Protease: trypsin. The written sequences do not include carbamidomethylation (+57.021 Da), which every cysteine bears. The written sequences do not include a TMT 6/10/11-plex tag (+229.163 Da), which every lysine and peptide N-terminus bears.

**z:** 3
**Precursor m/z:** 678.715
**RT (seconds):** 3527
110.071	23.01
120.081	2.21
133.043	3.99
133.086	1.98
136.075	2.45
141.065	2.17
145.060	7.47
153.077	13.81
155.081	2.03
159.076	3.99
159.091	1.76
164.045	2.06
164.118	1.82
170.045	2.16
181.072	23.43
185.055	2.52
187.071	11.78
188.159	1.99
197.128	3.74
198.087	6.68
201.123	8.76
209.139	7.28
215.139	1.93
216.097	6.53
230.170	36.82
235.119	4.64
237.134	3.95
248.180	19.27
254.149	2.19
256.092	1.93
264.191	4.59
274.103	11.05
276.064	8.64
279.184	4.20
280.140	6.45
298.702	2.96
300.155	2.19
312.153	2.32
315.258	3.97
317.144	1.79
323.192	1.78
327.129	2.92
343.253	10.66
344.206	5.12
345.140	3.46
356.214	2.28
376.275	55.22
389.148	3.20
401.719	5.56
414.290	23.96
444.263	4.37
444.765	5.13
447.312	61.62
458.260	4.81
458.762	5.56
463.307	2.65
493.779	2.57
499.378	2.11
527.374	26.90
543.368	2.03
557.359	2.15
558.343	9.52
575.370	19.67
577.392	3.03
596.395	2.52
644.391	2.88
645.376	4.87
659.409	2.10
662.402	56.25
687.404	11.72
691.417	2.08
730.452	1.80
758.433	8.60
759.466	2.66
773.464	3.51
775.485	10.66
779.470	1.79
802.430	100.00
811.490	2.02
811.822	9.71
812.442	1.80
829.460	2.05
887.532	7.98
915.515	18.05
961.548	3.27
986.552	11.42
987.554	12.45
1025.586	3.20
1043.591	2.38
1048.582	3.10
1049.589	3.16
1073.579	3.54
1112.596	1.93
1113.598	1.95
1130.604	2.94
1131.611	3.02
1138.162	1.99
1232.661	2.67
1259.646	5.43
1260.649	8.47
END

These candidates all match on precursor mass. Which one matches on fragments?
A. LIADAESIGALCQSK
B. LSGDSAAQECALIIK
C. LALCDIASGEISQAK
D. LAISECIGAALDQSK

Option: C; peptide: LALCDIASGEISQAK. The counts of b and y ions that match are 4 for A, 2 for B, 17 for C and 7 for D.

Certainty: 0.99
Ions assigned: 133.04 (imm. C(cam)), 141.07 (internal-AS-H2O), 145.06 (internal-SG), 159.08 (internal-AS), 187.07 (internal-GE), 198.09 (internal-SQ-H2O), 201.12 (internal-IS), 216.10 (internal-SQ), 230.17 (tag ion), 256.09 (internal-SGE-H2O), 274.10 (internal-SGE), 276.06 (internal-CD), 300.16 (internal-DIA), 315.26 (a1), 323.19 (y4-NH3++), 343.25 (b1), 345.14 (internal-ASGE), 376.28 (y1), 389.15 (internal-LCD), 414.29 (b2), 447.31 (y2), 499.38 (a3), 527.37 (b3), 557.36 (y3-H2O), 558.34 (y3-NH3), 575.37 (y3), 644.39 (y4-H2O), 645.38 (y4-NH3), 659.41 (a4), 662.40 (y4), 687.40 (b4), 775.49 (y5), 802.43 (b5), 915.52 (b6), 961.55 (y7), 986.55 (b7), 987.55 (b7 M+1), 1048.58 (y8), 1049.59 (y8 M+1), 1073.58 (b8), 1112.60 (b9-H2O), 1113.60 (b9-H2O M+1), 1130.60 (b9), 1131.61 (b9 M+1), 1259.65 (b10)